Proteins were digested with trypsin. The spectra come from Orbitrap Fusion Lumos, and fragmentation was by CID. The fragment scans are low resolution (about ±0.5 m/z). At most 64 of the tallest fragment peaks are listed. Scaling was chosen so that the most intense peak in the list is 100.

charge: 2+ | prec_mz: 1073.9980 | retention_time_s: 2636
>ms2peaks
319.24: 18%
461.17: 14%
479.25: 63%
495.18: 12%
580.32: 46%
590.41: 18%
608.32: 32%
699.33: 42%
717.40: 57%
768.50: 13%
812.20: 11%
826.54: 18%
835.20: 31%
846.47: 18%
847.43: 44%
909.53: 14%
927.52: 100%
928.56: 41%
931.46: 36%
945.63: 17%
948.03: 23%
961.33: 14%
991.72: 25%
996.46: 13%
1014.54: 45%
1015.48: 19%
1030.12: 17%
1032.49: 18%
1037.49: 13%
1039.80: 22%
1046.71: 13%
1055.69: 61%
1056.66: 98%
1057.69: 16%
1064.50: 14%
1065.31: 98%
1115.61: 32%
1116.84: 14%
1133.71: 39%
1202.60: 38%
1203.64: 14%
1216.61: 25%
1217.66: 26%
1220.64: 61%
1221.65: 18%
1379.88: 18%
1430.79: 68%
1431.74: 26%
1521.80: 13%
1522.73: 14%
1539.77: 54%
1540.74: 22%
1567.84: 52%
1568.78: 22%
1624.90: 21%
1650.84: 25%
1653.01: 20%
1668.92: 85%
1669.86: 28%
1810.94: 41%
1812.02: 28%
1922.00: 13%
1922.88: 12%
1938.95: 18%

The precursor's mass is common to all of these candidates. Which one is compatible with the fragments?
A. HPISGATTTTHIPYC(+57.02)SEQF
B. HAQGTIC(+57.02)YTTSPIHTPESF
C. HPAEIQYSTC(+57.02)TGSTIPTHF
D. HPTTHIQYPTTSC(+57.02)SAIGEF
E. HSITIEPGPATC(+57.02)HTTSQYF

B (HAQGTIC(+57.02)YTTSPIHTPESF).

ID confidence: firm
Peak annotations:
  319.24 b3-H2O
  479.25 y4
  495.18 b5
  580.32 y5
  590.41 b6-H2O
  608.32 b6
  717.40 y6
  768.50 b7
  835.20 b15 2+
  909.53 y8-H2O
  927.52 y8
  928.56 y8 M+1
  931.46 b8
  948.03 b17 2+
  991.72 b18 2+
  996.46 y9-H2O or y18-H2O 2+
  1014.54 y9
  1032.49 b9
  1065.31 precursor-H2O 2+
  1115.61 y10
  1133.71 b10
  1202.60 b11-H2O
  1203.64 b11-H2O M+1
  1216.61 y11
  1220.64 b11
  1221.65 b11 M+1
  1379.88 y12
  1430.79 b13
  1431.74 b13 M+1
  1521.80 y13-H2O
  1539.77 y13
  1540.74 y13 M+1
  1567.84 b14
  1568.78 b14 M+1
  1650.84 b15-H2O
  1653.01 y14
  1668.92 b15
  1669.86 b15 M+1
  1810.94 y16
  1812.02 y16 M+1
  1922.00 y17-NH3
  1922.88 y17-NH3 M+1
  1938.95 y17